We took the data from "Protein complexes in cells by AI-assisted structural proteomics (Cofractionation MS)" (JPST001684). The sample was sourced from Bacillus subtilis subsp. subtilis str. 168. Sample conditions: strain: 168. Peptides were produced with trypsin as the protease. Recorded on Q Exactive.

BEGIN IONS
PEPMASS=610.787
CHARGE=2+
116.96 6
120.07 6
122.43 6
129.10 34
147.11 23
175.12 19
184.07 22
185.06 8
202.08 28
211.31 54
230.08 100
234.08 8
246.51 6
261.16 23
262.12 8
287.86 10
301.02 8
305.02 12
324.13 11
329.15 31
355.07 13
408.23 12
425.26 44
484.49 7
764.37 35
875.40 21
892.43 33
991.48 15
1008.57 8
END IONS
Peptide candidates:
- NDVQNNQFNK, 99%
Intensity explained: 59%
Backbone bonds with an ion: 6 of 9
Source protein: Translation initiation factor IF-2 (infB, P17889)
Protein positions: 92-101
Annotation: y1 (147.11), y2 (261.16), y3 (408.23), y6 (764.37), y7 (892.43), y8 (991.48), b2 (230.08), b3 (329.15), y1-H2O (129.10), y7-NH3 (875.40), a2 (202.08), internal-FN (262.12)